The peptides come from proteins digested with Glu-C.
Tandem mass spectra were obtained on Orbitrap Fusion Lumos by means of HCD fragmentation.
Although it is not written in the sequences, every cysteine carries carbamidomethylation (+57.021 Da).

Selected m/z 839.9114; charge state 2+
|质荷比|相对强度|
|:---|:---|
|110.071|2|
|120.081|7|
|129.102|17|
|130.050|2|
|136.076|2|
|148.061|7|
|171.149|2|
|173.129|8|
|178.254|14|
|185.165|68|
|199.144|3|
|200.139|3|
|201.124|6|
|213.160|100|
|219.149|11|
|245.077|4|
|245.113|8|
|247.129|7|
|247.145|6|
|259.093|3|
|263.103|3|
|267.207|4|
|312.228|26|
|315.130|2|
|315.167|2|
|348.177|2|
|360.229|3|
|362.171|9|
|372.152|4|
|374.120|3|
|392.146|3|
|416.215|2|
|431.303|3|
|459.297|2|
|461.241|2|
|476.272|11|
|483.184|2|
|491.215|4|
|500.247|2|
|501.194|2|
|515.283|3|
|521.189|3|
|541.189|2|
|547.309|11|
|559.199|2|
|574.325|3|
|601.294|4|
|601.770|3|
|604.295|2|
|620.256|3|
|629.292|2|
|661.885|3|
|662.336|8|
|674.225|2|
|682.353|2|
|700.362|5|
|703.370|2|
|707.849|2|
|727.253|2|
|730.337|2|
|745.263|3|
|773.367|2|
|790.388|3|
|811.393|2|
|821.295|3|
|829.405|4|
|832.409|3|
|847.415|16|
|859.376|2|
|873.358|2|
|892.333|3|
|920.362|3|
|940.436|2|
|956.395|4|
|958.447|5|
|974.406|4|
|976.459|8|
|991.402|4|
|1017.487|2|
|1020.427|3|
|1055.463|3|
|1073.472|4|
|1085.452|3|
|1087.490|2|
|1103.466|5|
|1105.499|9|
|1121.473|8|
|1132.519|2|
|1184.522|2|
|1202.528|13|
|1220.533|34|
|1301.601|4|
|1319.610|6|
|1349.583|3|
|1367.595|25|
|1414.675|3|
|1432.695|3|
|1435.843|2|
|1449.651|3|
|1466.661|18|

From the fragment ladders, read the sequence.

With m/z 839.9114 and charge 2+, the precursor has a neutral mass of 1677.808 Da.

Series: y; read from: C-terminus; start: water plus a proton (19.018):
y1 148.061: +129.043 = E
y2 247.129: +99.068 = V
y3 348.177: +101.048 = T
y4 476.272: +128.095 = K
y5 547.309: +71.037 = A
y6 662.336: +115.027 = D
y7 790.388: +128.052 = Q
y8 847.415: +57.027 = G
y9 976.459: +129.044 = E
y10 1105.499: +129.040 = E
y11 1220.533: +115.034 = D
y12 1367.595: +147.062 = F
y13 1466.661: +99.066 = V
Last y -> MH+ (whole peptide): 212.15 = a gap that could be L/I + V

b ladder (N-terminus first), start = proton (1.007):
b2 213.160: +212.153 = a gap that could be L/I + V
b3 312.228: +99.068 = V
b4 459.297: +147.069 = F
b5 574.325: +115.028 = D
b6 703.370: +129.045 = E
b7 832.409: +129.039 = E
b9 1017.487: +185.078 = a gap that could be A + N, or G + Q
b10 1132.519: +115.032 = D
b 1432.695: +300.176 = an unread stretch
The gap from the last b ion to the whole peptide (MH+, less water) is 228.11, which corresponds to a gap that could be D + L/I, or E + V, or M + P

From these steps alone: <212.153>VFDEEGQDAKTVE.

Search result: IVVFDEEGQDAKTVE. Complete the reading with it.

Gap 212.153 -> IV (212.152)
Whole peptide: calculated 1677.810 Da, measured 1677.808.

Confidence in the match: 99%
Annotation: 213.16 b2; 185.17 a2; 1220.53 y11; 312.23 b3; 1367.60 y12; 1466.66 y13; 847.42 y8; 1202.53 y11-H2O; 476.27 y4; 219.15 internal-VF-CO; 547.31 y5; 1105.50 y10; 362.17 internal-VFD; 976.46 y9; 662.34 y6; 173.13 internal-TV-CO; 148.06 y1; 120.08 immonium F; 247.13 y2; 201.12 internal-TV; 247.15 internal-VF; 958.45 y9-H2O; 245.08 internal-DE; 491.22 internal-VFDE; 829.41 y8-H2O; 372.15 internal-GQDA; 521.19 internal-FDEE; 199.14 internal-VV; 263.10 internal-FD; 1349.58 y12-H2O; 1432.70 b13; 392.15 internal-FDE; 374.12 internal-DEE; 574.33 b5; 1414.68 b13-H2O; 431.30 a4; 1449.65 y13-NH3; 790.39 y7; 832.41 b7; 259.09 internal-EE; 200.14 internal-AK; 459.30 b4; 1087.49 y10-H2O; 315.17 internal-DAK; 348.18 y3; 171.15 internal-VV-CO; 416.22 internal-DAKT; 130.05 y1-H2O; 707.85 b13-H2O^2+; 461.24 internal-VVFD; 1132.52 b10; 1017.49 b9; 315.13 internal-EGQ; 773.37 y7-NH3; 703.37 b6